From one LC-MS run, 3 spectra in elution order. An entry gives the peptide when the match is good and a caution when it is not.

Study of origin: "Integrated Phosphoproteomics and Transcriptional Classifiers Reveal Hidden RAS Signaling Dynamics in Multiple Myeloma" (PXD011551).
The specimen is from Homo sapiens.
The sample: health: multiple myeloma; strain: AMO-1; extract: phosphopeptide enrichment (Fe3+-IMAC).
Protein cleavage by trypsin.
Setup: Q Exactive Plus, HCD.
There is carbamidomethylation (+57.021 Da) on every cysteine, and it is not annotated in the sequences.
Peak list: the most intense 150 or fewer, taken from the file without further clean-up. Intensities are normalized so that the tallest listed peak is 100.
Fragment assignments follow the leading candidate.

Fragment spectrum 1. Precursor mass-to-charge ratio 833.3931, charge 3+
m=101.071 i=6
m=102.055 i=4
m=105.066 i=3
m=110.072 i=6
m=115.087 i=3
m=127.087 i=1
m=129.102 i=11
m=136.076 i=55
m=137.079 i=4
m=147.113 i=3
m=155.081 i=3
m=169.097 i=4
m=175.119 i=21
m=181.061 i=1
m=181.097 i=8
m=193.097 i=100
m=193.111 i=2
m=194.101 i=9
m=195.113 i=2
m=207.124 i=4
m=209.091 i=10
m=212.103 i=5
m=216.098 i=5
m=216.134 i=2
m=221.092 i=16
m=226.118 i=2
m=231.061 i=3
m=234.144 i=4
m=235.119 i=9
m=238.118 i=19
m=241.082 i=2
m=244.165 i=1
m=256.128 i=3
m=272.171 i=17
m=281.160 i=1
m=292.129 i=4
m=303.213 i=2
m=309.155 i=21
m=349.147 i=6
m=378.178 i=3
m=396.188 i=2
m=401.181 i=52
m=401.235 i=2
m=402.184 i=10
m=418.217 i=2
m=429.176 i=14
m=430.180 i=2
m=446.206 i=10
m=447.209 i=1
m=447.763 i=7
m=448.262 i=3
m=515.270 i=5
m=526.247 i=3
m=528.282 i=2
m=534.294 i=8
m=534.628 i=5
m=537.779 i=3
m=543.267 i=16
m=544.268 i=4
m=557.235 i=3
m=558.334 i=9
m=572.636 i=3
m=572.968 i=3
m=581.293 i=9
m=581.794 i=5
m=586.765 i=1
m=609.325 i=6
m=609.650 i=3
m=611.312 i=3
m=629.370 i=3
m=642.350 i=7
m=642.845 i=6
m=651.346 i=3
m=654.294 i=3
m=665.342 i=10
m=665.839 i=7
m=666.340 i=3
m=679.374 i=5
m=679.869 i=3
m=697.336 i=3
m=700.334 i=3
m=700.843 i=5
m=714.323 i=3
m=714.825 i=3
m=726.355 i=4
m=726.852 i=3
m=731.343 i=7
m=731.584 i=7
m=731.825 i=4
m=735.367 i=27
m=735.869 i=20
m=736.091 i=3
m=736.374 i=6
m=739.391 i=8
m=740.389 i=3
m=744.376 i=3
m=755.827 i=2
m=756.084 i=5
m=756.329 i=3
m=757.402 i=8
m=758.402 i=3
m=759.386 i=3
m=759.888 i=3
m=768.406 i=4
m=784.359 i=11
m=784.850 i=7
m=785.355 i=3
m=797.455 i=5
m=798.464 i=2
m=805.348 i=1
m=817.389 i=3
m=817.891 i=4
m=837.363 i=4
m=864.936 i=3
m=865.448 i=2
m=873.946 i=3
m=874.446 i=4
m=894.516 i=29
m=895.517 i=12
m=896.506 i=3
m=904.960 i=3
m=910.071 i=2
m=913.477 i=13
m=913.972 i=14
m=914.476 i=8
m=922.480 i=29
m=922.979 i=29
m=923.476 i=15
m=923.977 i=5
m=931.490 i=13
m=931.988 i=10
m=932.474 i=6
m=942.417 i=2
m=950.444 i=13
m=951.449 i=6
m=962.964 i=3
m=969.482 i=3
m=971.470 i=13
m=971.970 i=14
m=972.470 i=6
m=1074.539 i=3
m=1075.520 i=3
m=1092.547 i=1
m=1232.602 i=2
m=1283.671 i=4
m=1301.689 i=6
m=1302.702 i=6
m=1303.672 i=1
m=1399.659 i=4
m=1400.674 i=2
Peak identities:
175.12: y1 +R
303.21: y2 +K
558.33: y5 +PAS
629.37: y6 +A
797.46: y8 +PA
894.52: y9 +P
447.76: y9(2+)
1399.66: y14
700.33: y14(2+)
817.39: y16(2+) +PH
971.47: y19(2+) +PPN
209.09: b2 +[-17.0265]-QP
429.18: b4 +GY
557.24: b5 +Q
654.29: b6 +P
1301.69: y14-H3PO4
651.35: y14-H3PO4(2+)
768.41: y16-H3PO4(2+)
873.95: y18-H3PO4(2+)
922.48: y19-H3PO4(2+)
962.96: y19-NH3(2+)
181.10: a2
238.12: a3
401.18: a4
256.13: PAS internal
309.16: PPN internal
349.15: GYQ internal
446.21: PGYQ internal
543.27: PPNPH internal
101.07: immonium Q
110.07: immonium H
136.08: immonium Y
137.08: immonium Y M+1
402.18: a4 M+1
430.18: b4 M+1
447.21: PGYQ internal M+1
448.26: y9(2+) M+1
544.27: PPNPH internal M+1
798.46: y8 M+1
817.89: y16(2+) M+1
874.45: y18-H3PO4(2+) M+1
895.52: y9 M+1
922.98: y19-H3PO4(2+) M+1
923.48: y19-H3PO4(2+) M+2
923.98: y19-H3PO4(2+) M+3
971.97: y19(2+) M+1
972.47: y19(2+) M+2
1302.70: y14-H3PO4 M+1
1400.67: y14 M+1
Assignment: [-17.0265]-QPGYQPPNPHPGPSS[+79.9663]PPAAPASKR
How sure: 75%
Close rivals: [-17.0265]-QPGYQPPNPHPGPS[+79.9663]SPPAAPASKR, probability 15%
These differ only in where the modification sits.
Measured neutral mass: 2497.157 Da

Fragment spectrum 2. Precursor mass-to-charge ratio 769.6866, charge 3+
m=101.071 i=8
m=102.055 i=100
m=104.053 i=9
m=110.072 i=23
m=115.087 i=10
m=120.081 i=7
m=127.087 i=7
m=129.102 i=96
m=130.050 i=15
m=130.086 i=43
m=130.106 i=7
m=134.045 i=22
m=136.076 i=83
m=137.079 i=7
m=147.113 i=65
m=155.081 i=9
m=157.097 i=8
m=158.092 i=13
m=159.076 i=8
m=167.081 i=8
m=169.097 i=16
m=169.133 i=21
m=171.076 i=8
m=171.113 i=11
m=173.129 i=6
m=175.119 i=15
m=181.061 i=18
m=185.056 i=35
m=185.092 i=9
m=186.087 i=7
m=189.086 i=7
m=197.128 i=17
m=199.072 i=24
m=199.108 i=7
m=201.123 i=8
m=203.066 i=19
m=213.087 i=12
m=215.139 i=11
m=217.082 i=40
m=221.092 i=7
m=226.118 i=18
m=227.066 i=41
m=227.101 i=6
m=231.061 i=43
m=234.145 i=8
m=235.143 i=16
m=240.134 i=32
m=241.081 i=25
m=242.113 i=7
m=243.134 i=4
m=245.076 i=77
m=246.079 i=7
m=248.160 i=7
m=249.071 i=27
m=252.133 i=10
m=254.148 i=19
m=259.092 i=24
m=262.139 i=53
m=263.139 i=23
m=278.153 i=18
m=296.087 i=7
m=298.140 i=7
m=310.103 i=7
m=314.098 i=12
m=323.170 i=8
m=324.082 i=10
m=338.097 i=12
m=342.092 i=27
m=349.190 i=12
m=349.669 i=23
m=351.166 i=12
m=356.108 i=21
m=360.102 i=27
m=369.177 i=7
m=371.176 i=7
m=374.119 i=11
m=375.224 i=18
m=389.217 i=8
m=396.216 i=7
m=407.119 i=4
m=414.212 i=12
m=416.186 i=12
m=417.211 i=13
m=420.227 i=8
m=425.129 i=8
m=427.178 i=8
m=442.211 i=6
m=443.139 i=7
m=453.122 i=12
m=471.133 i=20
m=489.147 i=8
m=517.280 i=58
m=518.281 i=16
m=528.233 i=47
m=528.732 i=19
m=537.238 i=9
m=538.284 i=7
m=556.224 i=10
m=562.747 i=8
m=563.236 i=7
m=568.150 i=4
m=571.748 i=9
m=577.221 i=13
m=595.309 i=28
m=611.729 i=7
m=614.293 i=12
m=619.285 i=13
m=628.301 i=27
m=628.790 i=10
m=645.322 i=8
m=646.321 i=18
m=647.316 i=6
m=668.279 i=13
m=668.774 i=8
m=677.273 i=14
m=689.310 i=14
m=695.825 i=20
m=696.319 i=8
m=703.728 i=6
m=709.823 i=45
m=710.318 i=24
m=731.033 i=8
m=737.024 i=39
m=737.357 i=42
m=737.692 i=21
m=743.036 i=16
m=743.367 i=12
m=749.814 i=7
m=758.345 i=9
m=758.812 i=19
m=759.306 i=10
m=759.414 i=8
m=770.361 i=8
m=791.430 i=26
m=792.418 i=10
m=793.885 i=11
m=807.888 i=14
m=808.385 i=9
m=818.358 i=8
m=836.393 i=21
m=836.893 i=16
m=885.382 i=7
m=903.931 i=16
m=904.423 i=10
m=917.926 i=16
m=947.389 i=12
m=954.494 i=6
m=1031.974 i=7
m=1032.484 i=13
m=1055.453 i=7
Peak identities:
147.11: y1 +K
262.14: y2 +D
375.22: y3 +L
538.28: y4 +Y
595.31: y5 +G
791.43: y7 +PV
396.22: y7(2+)
954.49: y8 +Y
416.19: b4
577.22: b11(2+)
758.81: b14(2+) +SLY
885.38: b17(2+) +PVG
129.10: y1-H2O
130.09: y1-NH3
349.67: b7-H3PO4(2+)
442.21: b9-H3PO4(2+)
1055.45: b11-H3PO4
528.23: b11-H3PO4(2+)
571.75: b12-H3PO4(2+)
611.73: b12-H2O(2+)
668.28: b13-H2O(2+)
709.82: b14-H3PO4(2+)
749.81: b14-H2O(2+)
758.35: b15-H3PO4(2+)
807.89: b16-H3PO4(2+)
836.39: b17-H3PO4(2+)
917.93: b18-H3PO4(2+)
1031.97: b20-H3PO4(2+)
737.02: prec-H3PO4(3+)
254.15: PVG internal
417.21: YPVG internal
645.32: PVGYLD internal
101.07: immonium Q
136.08: immonium Y
130.11: y1-H2O M+1
137.08: immonium Y M+1
528.73: b11-H3PO4(2+) M+1
668.77: b13-H2O(2+) M+1
710.32: b14-H3PO4(2+) M+1
737.36: prec-H3PO4(3+) M+1
737.69: prec-H3PO4(3+) M+2
759.31: b14(2+) M+1
808.39: b16-H3PO4(2+) M+1
836.89: b17-H3PO4(2+) M+1
1032.48: b20-H3PO4(2+) M+1
Assignment: GRSDRGS[+79.9663]GQGDSLYPVGYLDK
How sure: 80%
Close rivals: GRS[+79.9663]DRGSGQGDSLYPVGYLDK, probability 15%
These differ only in where the modification sits.
Measured neutral mass: 2306.038 Da

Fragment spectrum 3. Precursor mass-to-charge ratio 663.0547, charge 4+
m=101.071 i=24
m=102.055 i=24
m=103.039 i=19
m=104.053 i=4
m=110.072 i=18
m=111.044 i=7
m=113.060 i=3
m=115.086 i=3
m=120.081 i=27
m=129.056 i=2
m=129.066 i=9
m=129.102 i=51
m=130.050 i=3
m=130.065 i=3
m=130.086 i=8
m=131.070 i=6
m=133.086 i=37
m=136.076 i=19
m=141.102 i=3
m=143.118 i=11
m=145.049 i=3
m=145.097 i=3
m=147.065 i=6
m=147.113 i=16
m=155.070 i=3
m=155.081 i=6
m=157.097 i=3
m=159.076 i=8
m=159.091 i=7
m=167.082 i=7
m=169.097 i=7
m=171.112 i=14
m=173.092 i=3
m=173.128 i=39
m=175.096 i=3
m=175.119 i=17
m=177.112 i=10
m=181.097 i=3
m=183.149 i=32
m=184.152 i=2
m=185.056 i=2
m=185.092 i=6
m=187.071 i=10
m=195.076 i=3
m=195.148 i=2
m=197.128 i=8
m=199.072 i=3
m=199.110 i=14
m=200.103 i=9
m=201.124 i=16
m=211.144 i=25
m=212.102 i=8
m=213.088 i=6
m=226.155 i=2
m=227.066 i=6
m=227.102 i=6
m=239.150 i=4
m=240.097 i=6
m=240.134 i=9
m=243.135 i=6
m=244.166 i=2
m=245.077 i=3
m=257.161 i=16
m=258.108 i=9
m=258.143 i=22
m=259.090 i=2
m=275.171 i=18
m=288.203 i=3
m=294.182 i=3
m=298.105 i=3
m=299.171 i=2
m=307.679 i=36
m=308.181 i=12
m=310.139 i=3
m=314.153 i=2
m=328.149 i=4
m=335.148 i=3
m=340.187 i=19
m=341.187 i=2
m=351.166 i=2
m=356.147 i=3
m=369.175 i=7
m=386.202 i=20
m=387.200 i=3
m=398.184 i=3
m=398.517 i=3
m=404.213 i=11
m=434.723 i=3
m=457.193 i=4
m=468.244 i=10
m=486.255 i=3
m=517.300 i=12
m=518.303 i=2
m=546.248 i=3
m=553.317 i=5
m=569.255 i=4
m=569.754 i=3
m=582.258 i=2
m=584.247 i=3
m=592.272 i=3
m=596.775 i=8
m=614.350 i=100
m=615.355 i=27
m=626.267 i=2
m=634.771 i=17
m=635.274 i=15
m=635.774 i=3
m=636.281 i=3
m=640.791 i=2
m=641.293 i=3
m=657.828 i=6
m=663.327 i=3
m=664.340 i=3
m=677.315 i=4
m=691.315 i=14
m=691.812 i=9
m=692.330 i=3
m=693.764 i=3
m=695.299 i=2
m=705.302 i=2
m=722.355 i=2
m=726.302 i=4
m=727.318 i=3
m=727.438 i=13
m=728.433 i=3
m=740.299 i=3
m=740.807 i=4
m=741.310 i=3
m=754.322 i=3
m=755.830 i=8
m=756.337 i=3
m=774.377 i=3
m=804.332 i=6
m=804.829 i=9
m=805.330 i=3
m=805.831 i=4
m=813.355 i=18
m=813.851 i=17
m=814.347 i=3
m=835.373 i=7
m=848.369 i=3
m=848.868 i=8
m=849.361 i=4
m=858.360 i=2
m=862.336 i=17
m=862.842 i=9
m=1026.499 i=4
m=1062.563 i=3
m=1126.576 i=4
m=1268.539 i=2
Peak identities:
147.11: y1 +K
275.17: y2 +Q
404.21: y3 +E
517.30: y4 +L
614.35: y5 +P
307.68: y5(2+)
727.44: y6 +L
199.11: b2 +TP
328.15: b3 +E
457.19: b4 +E
740.30: b12(2+)
804.83: b13(2+) +E
862.34: b14(2+) +D
129.10: y1-H2O
130.09: y1-NH3
257.16: y2-H2O
258.14: y2-NH3
386.20: y3-H2O
181.10: b2-H2O
310.14: b3-H2O
835.37: b7-H2O
569.26: b10-H3PO4(2+)
1268.54: b11-H3PO4
634.77: b11-H3PO4(2+)
691.32: b12-H3PO4(2+)
755.83: b13-H3PO4(2+)
813.36: b14-H3PO4(2+)
848.87: b15-H3PO4(2+)
171.11: a2
340.19: PLE internal
356.15: PEE internal
468.24: PLEQ internal
101.07: immonium Q
102.06: immonium E
104.05: immonium M
110.07: immonium H
308.18: y5(2+) M+1
341.19: PLE internal M+1
518.30: y4 M+1
569.75: b10-H3PO4(2+) M+1
615.36: y5 M+1
635.27: b11-H3PO4(2+) M+1
635.77: b11-H3PO4(2+) M+2
636.28: b11-H3PO4(2+) M+3
691.81: b12-H3PO4(2+) M+1
740.81: b12(2+) M+1
741.31: b12(2+) M+2
756.34: b13-H3PO4(2+) M+1
805.33: b13(2+) M+1
805.83: b13(2+) M+2
813.85: b14-H3PO4(2+) M+1
814.35: b14-H3PO4(2+) M+2
862.84: b14(2+) M+1
Assignment: TPEEMKHSQS[+79.9663]MIEDAQLPLEQK
How sure: 60%
Close rivals: TPEEMKHS[+79.9663]QSMIEDAQLPLEQK, probability 40%
These differ only in where the modification sits.
Measured neutral mass: 2648.190 Da